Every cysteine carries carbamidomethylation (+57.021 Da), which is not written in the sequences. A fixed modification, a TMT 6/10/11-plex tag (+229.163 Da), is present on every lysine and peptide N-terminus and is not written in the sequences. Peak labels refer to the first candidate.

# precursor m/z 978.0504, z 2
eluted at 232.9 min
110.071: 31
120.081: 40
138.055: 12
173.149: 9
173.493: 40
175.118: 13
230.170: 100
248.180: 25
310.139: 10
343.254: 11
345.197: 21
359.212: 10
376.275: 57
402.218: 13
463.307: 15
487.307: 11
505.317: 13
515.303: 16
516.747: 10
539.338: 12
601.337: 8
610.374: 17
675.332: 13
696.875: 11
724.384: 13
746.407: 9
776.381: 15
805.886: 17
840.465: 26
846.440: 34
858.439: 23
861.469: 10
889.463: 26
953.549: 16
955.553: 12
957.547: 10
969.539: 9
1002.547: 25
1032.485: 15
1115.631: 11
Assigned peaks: 376.275 = y(1), 463.307 = y(2), 610.374 = y(3), 840.465 = y(5), 953.549 = y(6), 345.197 = b(1), 402.218 = b(2), 515.303 = b(3), 675.332 = b(4), 776.381 = b(5), 889.463 = b(6), 1002.547 = b(7), 1115.631 = b(8), 487.307 = a(3), 861.469 = a(6), 969.539 = p-NH3 2+, 120.081 = imm F, 230.170 = intact tag
Top hit: DGICTLLITEFSK
Match confidence: very high, 99%
Formula: C82[13C]8H149N17[15N]2O26S
Calculated monoisotopic mass: 1954.0851 Da
Matched intensity: 56%
Bond coverage: 11 of 12
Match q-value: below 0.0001
Order taken from the database: T9-E10

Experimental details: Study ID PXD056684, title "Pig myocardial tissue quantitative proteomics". The biological material was derived from Sus scrofa domesticus. Sample conditions: strain: Large White; material: myocardial tissue. Digestion: trypsin. Instrument = Orbitrap Fusion; fragmentation = HCD.